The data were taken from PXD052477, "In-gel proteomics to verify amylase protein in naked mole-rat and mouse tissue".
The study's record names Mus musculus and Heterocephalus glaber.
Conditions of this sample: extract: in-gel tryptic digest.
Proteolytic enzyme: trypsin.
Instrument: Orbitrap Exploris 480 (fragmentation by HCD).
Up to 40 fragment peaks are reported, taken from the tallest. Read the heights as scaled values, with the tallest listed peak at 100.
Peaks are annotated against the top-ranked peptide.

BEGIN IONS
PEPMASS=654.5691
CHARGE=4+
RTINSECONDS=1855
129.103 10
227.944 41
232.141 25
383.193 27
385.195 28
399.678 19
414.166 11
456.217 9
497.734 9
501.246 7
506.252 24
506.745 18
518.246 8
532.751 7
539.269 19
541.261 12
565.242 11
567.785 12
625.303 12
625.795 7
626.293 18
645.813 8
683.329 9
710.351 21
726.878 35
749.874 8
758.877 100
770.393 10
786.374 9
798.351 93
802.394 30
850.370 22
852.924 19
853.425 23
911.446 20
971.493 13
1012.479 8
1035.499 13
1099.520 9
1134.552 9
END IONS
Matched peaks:
* 232.141 = y2
* 565.242 = y5
* 850.370 = y8
* 1035.499 = y10
* 518.246 = y10^2
* 1134.552 = y11
* 567.785 = y11^2
* 625.303 = y12^2
* 710.351 = y14^2
* 758.877 = y15^2
* 506.252 = y15^3
* 802.394 = y16^2
* 852.924 = y17^2
* 385.195 = b3
* 539.269 = b5
* 626.293 = b6
* 683.329 = b7
* 798.351 = b8
* 399.678 = b8^2
* 911.446 = b9
* 456.217 = b9^2
* 1012.479 = b10
* 506.745 = b10^2
* 1099.520 = b11
* 501.246 = y5-64
* 786.374 = y8-64
* 971.493 = y10-64
* 726.878 = y15-64^2
* 749.874 = y15-18^2
* 770.393 = y16-64^2
* 497.734 = b10-18^2
* 541.261 = b11-18^2
* 383.193 = int PGLD
* 414.166 = int PGSGD
* 853.425 = y17^2 isotope
Call: NRNPGSGDLTSPGLDVGKGEVAM[Oxidation]N[Deamidated]GR
P(correct): 0.98
Other possibilities: nothing close
PTMs: oxidation on M23 and deamidation on N24
Molecular formula: C105H175N35O41S
Error: +2.6 ppm
Cleavages seen: 15 of 25
Source protein: Aspartyl aminopeptidase (Dnpep, A0AAX6QLM2)
Position in protein: 15-40
Species: Heterocephalus glaber
Observed mass: 2614.247 Da